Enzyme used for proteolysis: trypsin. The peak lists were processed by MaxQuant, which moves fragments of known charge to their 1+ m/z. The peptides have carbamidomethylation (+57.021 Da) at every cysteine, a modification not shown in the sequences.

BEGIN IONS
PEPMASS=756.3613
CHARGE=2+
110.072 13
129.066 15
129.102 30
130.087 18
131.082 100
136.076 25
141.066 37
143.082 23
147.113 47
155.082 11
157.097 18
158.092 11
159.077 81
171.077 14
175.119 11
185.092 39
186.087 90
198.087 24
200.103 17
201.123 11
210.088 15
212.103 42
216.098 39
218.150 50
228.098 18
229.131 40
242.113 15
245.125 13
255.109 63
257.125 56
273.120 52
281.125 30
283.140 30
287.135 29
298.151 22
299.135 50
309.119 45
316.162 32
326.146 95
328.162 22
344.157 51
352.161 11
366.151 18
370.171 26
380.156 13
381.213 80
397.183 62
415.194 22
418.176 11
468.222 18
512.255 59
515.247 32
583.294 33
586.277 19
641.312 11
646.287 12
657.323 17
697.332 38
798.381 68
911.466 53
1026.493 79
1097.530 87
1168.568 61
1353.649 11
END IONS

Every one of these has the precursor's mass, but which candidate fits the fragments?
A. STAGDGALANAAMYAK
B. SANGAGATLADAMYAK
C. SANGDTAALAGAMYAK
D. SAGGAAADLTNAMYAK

(D)
Per candidate, the matched b and y ions number 5 for A, 8 for B, 8 for C and 17 for D.

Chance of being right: 0.99
Assigned peaks: 131.08 a2, 326.15 b5-H2O, 186.09 int NA, 1097.53 y10, 159.08 b2, 381.21 y3, 1026.49 y9, 798.38 y7, 255.11 b4-H2O, 397.18 b6-H2O, 1168.57 y11, 512.26 y4, 257.13 int AGGA, 911.47 y8, 273.12 b4, 344.16 b5, 218.15 y2, 147.11 y1, 216.10 b3, 697.33 y6, 141.07 b2-H2O, 583.29 y5, 316.16 a5, 129.10 y1-H2O, 287.14 int TNA, 136.08 immonium Y, 198.09 b3-H2O, 143.08 int AA, 415.19 b6, 130.09 y1-NH3, 468.22 b7-H2O, 366.15 int AMY, 200.10 int GAA, 129.07 int AG, 245.13 a4, 201.12 y2-NH3, 158.09 int NA-CO, 418.18 int TNAM, 1353.65 y14